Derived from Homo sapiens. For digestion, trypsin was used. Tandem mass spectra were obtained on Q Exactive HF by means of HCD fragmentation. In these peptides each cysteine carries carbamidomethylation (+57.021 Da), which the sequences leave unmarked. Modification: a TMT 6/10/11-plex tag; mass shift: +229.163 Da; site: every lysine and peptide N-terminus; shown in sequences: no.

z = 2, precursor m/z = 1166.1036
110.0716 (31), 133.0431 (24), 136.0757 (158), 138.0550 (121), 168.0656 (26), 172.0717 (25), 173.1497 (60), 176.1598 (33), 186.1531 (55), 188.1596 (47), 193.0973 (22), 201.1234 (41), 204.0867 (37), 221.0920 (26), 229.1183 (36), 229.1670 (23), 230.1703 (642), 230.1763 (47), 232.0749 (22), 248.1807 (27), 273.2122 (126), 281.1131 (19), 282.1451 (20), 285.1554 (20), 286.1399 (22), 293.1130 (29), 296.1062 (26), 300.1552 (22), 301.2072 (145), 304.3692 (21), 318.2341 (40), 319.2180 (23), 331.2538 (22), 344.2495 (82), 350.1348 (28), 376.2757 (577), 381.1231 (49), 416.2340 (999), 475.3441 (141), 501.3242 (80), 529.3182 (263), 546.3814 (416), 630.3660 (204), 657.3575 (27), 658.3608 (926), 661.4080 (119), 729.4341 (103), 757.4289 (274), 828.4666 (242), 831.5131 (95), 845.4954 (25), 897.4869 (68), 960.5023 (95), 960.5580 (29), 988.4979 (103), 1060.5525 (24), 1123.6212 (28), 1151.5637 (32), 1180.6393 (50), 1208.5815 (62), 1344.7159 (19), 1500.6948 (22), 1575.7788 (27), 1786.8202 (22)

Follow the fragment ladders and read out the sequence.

Precursor at m/z 1166.1036 and 2+, hence neutral mass 2330.193 Da.

Take water plus a proton (19.018) as the start and read the y series from the C-terminus:
y1 376.2757: +357.2579 = K(+229.16)
y2 475.3441: +99.0684 = V
y3 546.3814: +71.0373 = A
y4 661.4080: +115.0266 = D
y6 831.5131: +170.1051 = a gap that may be A + V, or G + L/I (this step gives no order)
y7 960.5580: +129.0449 = E
y8 1123.6212: +163.0632 = Y
y9 1180.6393: +57.0181 = G
The last y ion falls 1150.56 short of MH+, which corresponds to a gap that this step does not resolve

Reading the b ions from the N-terminus, with a proton (1.007) as the start:
b1 301.2072: +300.1999 = A with the terminal +229.16
b2 416.2340: +115.0268 = D
b3 529.3182: +113.0842 = L/I
b4 658.3608: +129.0426 = E
b5 757.4289: +99.0681 = V
b6 828.4666: +71.0377 = A
b7 988.4979: +160.0313 = C(+57.02)
b8 1151.5637: +163.0658 = Y
b9 1208.5815: +57.0178 = G
b11 1500.6948: +292.1133 = a gap that may be E + Y (this step gives no order)

So far the sequence reads ADLEVACYGYE(170.1051 Da)DAVK, with masses in place of the unread parts. I and L are not distinguished.

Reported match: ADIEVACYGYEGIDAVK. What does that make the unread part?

GI weighs 170.106, for the gap of 170.1051.
The peptide's calculated mass is 2330.187 Da.

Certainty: confident, 99%
Annotation:
b2	416.2340
b4	658.3608
tag ion	230.1703
y1	376.2757
y3	546.3814
b5	757.4289
b3	529.3182
b6	828.4666
a4	630.3660
Y immonium	136.0757
b1	301.2072
y2	475.3441
a1	273.2122
y4	661.4080
a5	729.4341
b7	988.4979
a7	960.5023
y6	831.5131
a3	501.3242
b9	1208.5815
y9	1180.6393
internal-CYG	381.1231
internal-DI-CO	201.1234
internal-DI	229.1183
b8	1151.5637
y7	960.5580
internal-YE	293.1130
y8	1123.6212
internal-GYE	350.1348
internal-YG	221.0920
C(cam) immonium	133.0431
internal-YG-CO	193.0973
internal-AC	232.0749
internal-EVA	300.1552
internal-GID	286.1399
b11	1500.6948
internal-EVA-H2O	282.1451